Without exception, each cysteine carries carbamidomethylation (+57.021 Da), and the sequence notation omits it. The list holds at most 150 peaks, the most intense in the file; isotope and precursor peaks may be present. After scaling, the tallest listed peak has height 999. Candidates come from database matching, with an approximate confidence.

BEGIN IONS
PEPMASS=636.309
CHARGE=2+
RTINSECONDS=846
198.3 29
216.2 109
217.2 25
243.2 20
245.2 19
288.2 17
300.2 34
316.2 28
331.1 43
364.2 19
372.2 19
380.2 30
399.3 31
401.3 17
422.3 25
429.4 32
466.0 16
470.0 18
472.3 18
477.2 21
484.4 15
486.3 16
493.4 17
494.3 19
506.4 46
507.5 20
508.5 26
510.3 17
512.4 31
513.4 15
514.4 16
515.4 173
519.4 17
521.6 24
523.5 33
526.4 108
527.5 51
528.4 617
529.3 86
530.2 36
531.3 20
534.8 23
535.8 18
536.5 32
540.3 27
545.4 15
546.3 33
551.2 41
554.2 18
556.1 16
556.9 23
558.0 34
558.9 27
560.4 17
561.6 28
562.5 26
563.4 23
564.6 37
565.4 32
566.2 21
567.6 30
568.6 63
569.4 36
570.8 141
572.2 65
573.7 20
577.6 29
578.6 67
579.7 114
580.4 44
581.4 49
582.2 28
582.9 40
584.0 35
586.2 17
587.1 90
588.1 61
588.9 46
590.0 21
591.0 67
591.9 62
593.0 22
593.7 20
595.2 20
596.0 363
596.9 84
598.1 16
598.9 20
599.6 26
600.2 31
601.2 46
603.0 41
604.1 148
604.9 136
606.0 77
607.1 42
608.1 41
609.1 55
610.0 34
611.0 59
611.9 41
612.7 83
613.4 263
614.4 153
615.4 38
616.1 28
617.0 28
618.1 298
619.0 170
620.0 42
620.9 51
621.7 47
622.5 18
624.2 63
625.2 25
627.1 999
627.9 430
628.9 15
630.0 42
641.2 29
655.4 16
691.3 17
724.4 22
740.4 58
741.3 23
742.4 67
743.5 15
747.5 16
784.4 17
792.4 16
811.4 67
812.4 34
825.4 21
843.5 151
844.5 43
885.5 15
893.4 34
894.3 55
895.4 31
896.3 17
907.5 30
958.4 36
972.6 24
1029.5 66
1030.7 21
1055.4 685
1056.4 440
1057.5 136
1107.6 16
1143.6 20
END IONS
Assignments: y5 = 526.4, y6 +S = 613.4, y7 +E = 742.4, y9 +ET = 972.6, y10 +G = 1029.5, y10++ = 515.4, y11++ +E = 579.7, b2 +[Acetyl]-AE = 243.2, b3 +G = 300.2, y7-H2O = 724.4, y8 or b8 = 843.5, precursor-H2O++ = 627.1, y5 13C = 527.5, y7 13C = 743.5, y10 13C = 1030.7
Likeliest peptide: [Acetyl]-AEGETESPGPKK [99%]
Formula: C53H86N14O22
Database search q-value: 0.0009
Order not shown by the fragments: E4-T5, P8-K12

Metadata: Recorded for this sample: run type: standard; material: synthetic tryptic peptide pool. Acquisition: CID on Orbitrap Fusion ETD. The fragment scans are low resolution (about ±0.5 m/z). These are synthetic peptides, not a digest.